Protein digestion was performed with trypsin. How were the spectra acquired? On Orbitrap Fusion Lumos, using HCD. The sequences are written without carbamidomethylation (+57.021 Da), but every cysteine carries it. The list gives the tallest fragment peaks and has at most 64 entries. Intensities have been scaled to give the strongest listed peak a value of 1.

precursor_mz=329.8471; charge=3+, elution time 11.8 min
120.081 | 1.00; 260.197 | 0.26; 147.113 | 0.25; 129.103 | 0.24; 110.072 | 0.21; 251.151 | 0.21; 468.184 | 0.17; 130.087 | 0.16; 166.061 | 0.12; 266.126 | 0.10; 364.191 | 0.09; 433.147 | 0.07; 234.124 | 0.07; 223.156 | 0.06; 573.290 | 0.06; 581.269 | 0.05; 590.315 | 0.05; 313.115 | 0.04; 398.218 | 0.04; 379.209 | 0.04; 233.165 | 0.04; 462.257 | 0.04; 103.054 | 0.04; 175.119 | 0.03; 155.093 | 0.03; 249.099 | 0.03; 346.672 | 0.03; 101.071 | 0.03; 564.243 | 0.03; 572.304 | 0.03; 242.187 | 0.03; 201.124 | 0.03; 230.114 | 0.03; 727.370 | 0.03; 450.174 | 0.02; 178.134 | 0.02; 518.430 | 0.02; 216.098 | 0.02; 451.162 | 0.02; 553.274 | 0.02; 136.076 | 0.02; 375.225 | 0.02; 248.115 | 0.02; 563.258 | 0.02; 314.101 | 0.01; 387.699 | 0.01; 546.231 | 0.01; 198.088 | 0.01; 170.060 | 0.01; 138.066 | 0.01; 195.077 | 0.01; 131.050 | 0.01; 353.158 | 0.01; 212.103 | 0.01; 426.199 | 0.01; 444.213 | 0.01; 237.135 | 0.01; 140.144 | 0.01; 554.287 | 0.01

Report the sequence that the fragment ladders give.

Precursor m/z 329.8471, charge 3+, neutral mass 986.519 Da.

With water plus a proton (19.018) as the starting point, the y ladder from the C-terminus reads:
y1 147.113: +128.095 = K
y2 260.197: +113.084 = L/I
y3 375.225: +115.028 = D
y4 462.257: +87.032 = S
y5 590.315: +128.058 = Q
y6 727.370: +137.055 = H
MH+ exceeds the last y ion by 260.16, corresponding to a gap that fits F + L/I (order open)

Sequence with mass gaps: (260.16 Da)HQSDLK. Leu and Ile weigh the same, so both are written L.

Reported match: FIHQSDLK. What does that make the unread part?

Gap 260.16 -> FI (260.152)
The peptide's calculated mass is 986.519 Da.

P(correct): 0.99
Labelled peaks:
imm Q 101.071
imm H 110.072
imm F 120.081
y1-H2O 129.103
y1-NH3 130.087
y1 147.113
internal QS-H2O 198.088
internal QS 216.098
internal IH-CO 223.156
a2 233.165
y2-H2O 242.187
internal IH 251.151
y2 260.197
internal HQ 266.126
internal HQS 353.158
y6^2 364.191
y3 375.225
internal IHQ 379.209
b3 398.218
internal QSDL 444.213
y4 462.257
internal HQSD 468.184
y5-H2O 572.304
y5-NH3 573.290
y5 590.315
y6 727.370